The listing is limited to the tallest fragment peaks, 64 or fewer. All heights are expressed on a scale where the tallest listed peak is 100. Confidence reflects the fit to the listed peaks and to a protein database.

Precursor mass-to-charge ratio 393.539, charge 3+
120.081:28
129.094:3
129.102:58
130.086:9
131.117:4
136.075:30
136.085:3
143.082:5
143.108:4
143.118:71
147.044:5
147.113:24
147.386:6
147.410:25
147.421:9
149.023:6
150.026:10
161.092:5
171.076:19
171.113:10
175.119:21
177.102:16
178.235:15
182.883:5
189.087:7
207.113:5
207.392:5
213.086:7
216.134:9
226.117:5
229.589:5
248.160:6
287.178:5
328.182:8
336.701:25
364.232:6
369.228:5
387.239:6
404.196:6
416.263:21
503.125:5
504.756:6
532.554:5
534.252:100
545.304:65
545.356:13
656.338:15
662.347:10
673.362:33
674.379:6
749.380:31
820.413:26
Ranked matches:
#1 AVSTASKPMMR (very strong, 99%)
Intensity explained: 33%; Bond coverage: 6 of 10; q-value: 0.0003; Precursor neutral mass: 1177.595 Da
Matched peaks:
y1+ 175.119
y4+ 534.252
y5+ 662.347
y6+ 749.380
y7+ 820.413
y9++ 504.756
b2+ 171.113
a2+ 143.118

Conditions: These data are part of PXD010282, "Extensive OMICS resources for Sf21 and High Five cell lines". The study's record names Spodoptera frugiperda and Trichoplusia ni. Cell pellets lysed by sonication in RapiGest, reduced/alkylated, TCA precipitated, LysC/trypsin digested, HLB desalted, offline high-pH RP fractionation into 10 pooled fractions; nanoLC-MS/MS DDA HCD on Orbitrap Fusion Lumos. Sample conditions: strain: High Five; material: cells; extract: tryptic peptides, high pH reversed-phase prefractionated; method: MaxQuant Andromeda peak list, HCD FTMS. Peptides were produced with trypsin as the protease. The software merged each recognised isotope cluster into one peak at charge 1.